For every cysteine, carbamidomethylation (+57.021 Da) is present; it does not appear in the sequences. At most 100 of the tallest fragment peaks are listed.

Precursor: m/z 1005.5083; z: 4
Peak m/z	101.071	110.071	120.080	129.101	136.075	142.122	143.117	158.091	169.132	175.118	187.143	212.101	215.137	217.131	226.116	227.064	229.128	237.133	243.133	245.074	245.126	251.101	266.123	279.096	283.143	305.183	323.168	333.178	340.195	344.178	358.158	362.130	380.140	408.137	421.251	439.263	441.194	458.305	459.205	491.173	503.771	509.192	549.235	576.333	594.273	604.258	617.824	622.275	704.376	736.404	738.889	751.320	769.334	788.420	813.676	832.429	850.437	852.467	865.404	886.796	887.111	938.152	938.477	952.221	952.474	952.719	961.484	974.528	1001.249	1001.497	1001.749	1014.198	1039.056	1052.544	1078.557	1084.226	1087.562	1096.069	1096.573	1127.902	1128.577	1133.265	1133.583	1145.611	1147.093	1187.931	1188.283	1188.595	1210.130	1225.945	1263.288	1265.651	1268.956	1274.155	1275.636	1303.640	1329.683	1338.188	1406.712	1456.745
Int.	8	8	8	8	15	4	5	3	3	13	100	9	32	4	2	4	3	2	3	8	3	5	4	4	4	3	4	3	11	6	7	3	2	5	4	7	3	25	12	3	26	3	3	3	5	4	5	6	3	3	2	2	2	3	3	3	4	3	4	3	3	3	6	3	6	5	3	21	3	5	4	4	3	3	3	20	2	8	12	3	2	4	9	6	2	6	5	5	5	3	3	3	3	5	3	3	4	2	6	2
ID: TLEDYFPNKVHQQEVNEPFKVLELDNRYDVIAR (confidence 0.99)
PTMs: none; Intensity explained: 78%; Cleavages seen: 21 of 32; Precursor neutral mass: 4018.004 Da; Residues the ladder does not order: T1-L2, P7-V10, P18-F19, L22-E23, L24-D25, N26-R27, Y28-D29, V30-A32
Peak assignments:
* 101.071 = Q immonium
* 110.071 = H immonium
* 120.080 = F immonium
* 136.075 = Y immonium
* 158.091 = y1-17
* 175.118 = y1
* 187.143 = a2
* 212.101 = internal-PN
* 215.137 = b2
* 217.131 = internal-FP-28
* 227.064 = internal-ED-18
* 229.128 = y2-17
* 237.133 = internal-VH
* 243.133 = internal-LE
* 245.074 = internal-ED
* 245.126 = internal-FP
* 251.101 = internal-DY-28
* 266.123 = internal-HQ
* 279.096 = internal-DY
* 340.195 = internal-PNK
* 344.178 = b3
* 358.158 = internal-LED
* 408.137 = internal-EDY
* 439.263 = internal-PNKV
* 441.194 = b4-18
* 458.305 = y4
* 459.205 = b4
* 503.771 = y8^2+
* 549.235 = internal-DNRY
* 594.273 = a5
* 604.258 = b5-18
* 617.824 = y10^2+
* 622.275 = b5
* 704.376 = internal-PNKVHQ
* 736.404 = y6
* 738.889 = y12^2+
* 751.320 = b6-18
* 769.334 = b6
* 788.420 = y13^2+
* 852.467 = y14^2+
* 865.404 = b14^2+
* 938.152 = y23^3+
* 974.528 = y16^2+
* 1001.249 = precursor-17^4+
* 1001.497 = precursor-17^4+ isotope
* 1001.749 = precursor-17^4+ 2nd isotope
* 1039.056 = y17^2+
* 1084.226 = y27^3+
* 1087.562 = y18-17^2+
* 1096.069 = y18^2+
* 1096.573 = y18^2+ isotope
* 1133.265 = y28^3+
* 1145.611 = y19^2+
* 1210.130 = y20^2+
* 1225.945 = y30^3+
* 1265.651 = y21-17^2+
* 1268.956 = y31^3+
* 1274.155 = y21^2+
* 1329.683 = y22-17^2+
* 1338.188 = y22^2+
* 1406.712 = y23^2+

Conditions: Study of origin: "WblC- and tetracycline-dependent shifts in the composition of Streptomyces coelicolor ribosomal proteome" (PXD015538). Sample organism: Streptomyces coelicolor A3(2). Sample details: strain: A3(2); material: 70S ribosome fraction; genotype: wild type; treatment: untreated. Enzyme: trypsin. Instrument: Q Exactive; fragmentation: HCD.